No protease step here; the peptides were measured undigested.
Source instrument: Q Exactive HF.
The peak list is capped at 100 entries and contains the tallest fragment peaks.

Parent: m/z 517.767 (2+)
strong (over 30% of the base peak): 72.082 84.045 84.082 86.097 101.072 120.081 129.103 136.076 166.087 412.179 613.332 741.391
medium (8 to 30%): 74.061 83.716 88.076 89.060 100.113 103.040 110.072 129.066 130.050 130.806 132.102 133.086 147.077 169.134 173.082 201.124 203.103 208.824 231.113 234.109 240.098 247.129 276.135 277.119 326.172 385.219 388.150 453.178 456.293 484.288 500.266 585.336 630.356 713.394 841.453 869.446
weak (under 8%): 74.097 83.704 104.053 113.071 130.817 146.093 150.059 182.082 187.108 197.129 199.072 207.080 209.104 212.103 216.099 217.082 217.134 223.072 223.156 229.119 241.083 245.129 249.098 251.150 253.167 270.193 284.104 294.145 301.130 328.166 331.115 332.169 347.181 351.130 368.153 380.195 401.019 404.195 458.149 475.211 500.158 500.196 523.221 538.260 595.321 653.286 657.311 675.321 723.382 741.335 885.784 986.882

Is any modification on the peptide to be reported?
No.

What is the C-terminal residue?
Phenylalanine [F].

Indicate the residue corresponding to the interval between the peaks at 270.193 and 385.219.
The separation is 115.026, consistent with aspartate (D) at residue mass 115.027.

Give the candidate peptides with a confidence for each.
IRDVEQQF
Match confidence: 0.99

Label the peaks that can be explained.
- imm(V), 72.082
- imm(E-H2O), 84.045
- imm(L/I), 86.097
- imm(Q), 101.072
- imm(F), 120.081
- y1, 166.087
- b2-NH3, 253.167
- b2, 270.193
- y2-H2O, 276.135
- y2-NH3, 277.119
- y2, 294.145
- b3, 385.219
- y3-H2O, 404.195
- a4, 456.293
- b4, 484.288
- a5, 585.336
- b5-H2O, 595.321
- b5, 613.332
- a6, 713.394
- b6-H2O, 723.382
- b6, 741.391
- a7, 841.453
- b7, 869.446

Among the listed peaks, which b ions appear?
b2, b3, b4, b5, b6 and b7.

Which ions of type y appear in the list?
y1 and y2.

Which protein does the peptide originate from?
DNA replication licensing factor MCM6 (MCM6, Q14566), residues 165 to 172.

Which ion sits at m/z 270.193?
The peak at m/z 270.193 comes from b2, that is, the first 2 residues (IR), charge 1+.